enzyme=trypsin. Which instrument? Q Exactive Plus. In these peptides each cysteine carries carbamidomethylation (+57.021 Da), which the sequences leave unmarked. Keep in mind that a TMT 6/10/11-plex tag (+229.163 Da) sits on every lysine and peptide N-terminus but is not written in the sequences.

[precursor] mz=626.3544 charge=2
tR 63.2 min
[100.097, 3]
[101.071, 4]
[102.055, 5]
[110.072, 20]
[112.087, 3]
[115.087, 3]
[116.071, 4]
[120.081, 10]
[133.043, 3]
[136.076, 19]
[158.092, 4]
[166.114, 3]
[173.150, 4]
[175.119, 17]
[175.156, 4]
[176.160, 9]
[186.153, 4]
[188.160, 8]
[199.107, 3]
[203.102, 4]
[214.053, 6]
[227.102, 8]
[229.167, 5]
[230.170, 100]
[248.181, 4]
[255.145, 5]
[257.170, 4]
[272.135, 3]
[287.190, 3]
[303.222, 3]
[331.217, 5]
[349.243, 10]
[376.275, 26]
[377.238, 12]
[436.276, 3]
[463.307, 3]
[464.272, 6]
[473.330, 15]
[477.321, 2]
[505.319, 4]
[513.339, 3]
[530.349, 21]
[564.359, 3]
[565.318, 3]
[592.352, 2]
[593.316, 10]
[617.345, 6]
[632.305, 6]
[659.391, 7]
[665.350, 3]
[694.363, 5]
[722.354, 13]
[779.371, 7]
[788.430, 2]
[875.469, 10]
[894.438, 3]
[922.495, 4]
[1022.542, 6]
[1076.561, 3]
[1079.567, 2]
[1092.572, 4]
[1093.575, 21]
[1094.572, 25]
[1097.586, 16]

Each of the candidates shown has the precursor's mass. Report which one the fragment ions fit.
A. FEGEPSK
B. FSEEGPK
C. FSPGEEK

FSEEGPK, option B. b and y ions matched: 4 for A, 11 for B and 6 for C.

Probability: 0.99
Fragment matches:
  376.275 y(1)
  473.330 y(2)
  530.349 y(3)
  659.391 y(4)
  788.430 y(5)
  875.469 y(6)
  377.238 b(1)
  464.272 b(2)
  593.316 b(3)
  722.354 b(4)
  779.371 b(5)
  349.243 a(1)
  436.276 a(2)
  565.318 a(3)
  694.363 a(4)
  617.345 parent-18(2+)
  102.055 immonium E
  120.081 immonium F
  230.170 cleaved tag